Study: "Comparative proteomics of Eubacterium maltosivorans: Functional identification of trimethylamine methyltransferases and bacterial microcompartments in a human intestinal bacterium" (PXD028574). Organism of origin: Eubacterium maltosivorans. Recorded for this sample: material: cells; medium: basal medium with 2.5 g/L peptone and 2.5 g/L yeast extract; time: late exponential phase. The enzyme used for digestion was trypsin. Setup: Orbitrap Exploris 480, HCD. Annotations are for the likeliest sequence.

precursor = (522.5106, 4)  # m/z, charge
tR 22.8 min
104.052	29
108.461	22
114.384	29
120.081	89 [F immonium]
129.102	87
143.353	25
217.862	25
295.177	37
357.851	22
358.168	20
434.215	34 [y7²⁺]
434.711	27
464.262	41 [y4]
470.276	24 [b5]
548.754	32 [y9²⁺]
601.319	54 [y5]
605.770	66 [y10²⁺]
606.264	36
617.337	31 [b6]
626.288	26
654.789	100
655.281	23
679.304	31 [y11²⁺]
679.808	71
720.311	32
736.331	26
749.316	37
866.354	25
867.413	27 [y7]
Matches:
* VKGQGFLFNNDHEHFAAR [0.90]
Modified residues: none
Precursor mass error: -0.0 ppm
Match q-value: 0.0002
Precursor neutral mass: 2086.013 Da
Order not shown by the fragments: V1-G5, N10-D11, H12-E13, F15-R18